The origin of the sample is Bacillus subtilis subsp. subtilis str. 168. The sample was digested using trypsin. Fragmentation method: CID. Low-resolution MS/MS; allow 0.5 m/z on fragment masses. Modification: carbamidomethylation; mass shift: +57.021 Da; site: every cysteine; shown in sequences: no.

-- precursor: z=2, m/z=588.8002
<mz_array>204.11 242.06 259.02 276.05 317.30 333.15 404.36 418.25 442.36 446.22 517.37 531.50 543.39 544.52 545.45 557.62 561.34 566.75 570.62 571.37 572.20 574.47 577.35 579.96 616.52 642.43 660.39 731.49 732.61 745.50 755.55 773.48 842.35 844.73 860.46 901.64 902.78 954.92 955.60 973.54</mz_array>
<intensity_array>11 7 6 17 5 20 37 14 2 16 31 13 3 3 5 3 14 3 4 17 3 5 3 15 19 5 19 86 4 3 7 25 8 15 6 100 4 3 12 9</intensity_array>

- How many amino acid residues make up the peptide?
  11 residues.

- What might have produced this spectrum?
  DCGLDVISIGK
Confidence in the match: 99%

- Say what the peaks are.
    204.11 y2
  276.05 b2
  317.30 y3
  333.15 b3
  404.36 y4
  418.25 a4
  442.36 y9-H2O^2
  446.22 b4
  517.37 y5
  531.50 y10^2
  543.39 b5-H2O
  561.34 b5
  579.96 precursor-H2O^2
  616.52 y6
  642.43 b6-H2O
  660.39 b6
  731.49 y7
  732.61 y7 13C
  745.50 a7
  755.55 b7-H2O
  773.48 b7
  842.35 b8-H2O
  844.73 y8
  860.46 b8
  901.64 y9
  902.78 y9 13C
  955.60 b9-H2O
  973.54 b9